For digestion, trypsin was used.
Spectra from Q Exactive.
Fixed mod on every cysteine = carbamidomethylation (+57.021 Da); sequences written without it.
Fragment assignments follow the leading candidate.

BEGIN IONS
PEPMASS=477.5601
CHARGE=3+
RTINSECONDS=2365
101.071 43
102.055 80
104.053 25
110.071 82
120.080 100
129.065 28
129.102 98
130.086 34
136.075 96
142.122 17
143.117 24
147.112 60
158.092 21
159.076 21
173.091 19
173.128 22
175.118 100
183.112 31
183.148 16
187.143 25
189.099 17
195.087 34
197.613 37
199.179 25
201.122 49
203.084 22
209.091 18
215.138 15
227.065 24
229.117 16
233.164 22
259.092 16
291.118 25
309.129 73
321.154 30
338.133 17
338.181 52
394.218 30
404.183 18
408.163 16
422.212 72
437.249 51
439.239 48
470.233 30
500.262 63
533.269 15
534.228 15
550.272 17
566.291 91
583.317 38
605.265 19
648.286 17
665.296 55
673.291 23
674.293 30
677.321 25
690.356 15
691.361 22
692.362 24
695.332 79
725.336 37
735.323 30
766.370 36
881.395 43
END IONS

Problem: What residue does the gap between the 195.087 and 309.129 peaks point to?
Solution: The gap is 114.042, which matches asparagine (N), residue mass 114.043.

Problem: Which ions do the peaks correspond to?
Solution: y1 +R (175.118), y2 +Y (338.181), y3 +V (437.249), y4 +E (566.291), y5 +E (695.332), y6 +A (766.370), y7 +D (881.395), b2 +HG (195.087), b3 +N (309.129), b4 +I (422.212), b5 +Q (550.272), b6 +D (665.296), y1-NH3 (158.092), y2-NH3 (321.154), y5-H2O (677.321), b3-H2O (291.118), a4 (394.218), int EV-CO (201.122), int EV (229.117), int EE (259.092), imm. Q (101.071), imm. E (102.055), imm. H (110.071), imm. Y (136.075)

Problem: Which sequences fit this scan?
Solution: HGNIQDAEEVYR, very strong, 99%

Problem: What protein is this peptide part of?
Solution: Pre-mRNA-processing factor 39 (PRPF39, A0A671YNW2), residues 251 to 262.

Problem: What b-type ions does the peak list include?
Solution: b2, b3, b4, b5 and b6.

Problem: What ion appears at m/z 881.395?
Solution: m/z: 881.395 | Ion: y7 | Description: the last 7 residues (DAEEVYR), charge 1+

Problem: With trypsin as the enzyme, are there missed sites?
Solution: No missed sites.